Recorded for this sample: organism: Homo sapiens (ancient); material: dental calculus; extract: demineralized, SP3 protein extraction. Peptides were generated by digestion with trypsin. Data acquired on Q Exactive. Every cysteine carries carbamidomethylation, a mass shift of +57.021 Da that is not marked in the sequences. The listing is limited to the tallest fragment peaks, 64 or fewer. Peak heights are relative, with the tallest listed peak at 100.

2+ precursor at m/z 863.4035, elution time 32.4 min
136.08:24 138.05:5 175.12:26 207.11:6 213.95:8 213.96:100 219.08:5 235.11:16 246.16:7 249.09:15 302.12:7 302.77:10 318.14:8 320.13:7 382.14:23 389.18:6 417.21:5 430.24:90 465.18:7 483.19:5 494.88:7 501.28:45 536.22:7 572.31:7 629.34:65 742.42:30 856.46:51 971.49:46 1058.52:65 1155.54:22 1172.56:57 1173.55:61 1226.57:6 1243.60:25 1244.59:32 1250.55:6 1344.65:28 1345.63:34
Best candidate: YAM(+15.99)TANSDNLGAAPSAR (prob. 90%)
Modifications: oxidation on M3; Elemental formula: C70H112N22O27S; Theoretical neutral mass: 1724.7788 Da; Intensity explained: 75%; Backbone bonds with an ion: 14 of 16; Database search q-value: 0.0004
Interpreted peaks:
136.08,imm Y
175.12,y1
207.11,a2
219.08,internal AM(+15.99)
235.11,b2
246.16,y2
249.09,internal M(+15.99)T
302.12,internal AM(+15.99)T-H2O
318.14,b3-CH4SO
320.13,internal AM(+15.99)T
382.14,b3
430.24,y4
465.18,b4-H2O
483.19,b4
501.28,y5
536.22,b5-H2O
572.31,y6
629.34,y7
742.42,y8
856.46,y9
971.49,y10
1058.52,y11
1155.54,y12-NH3
1172.56,y12
1226.57,y13-NH3
1243.60,y13
1244.59,y13 iso1
1344.65,y14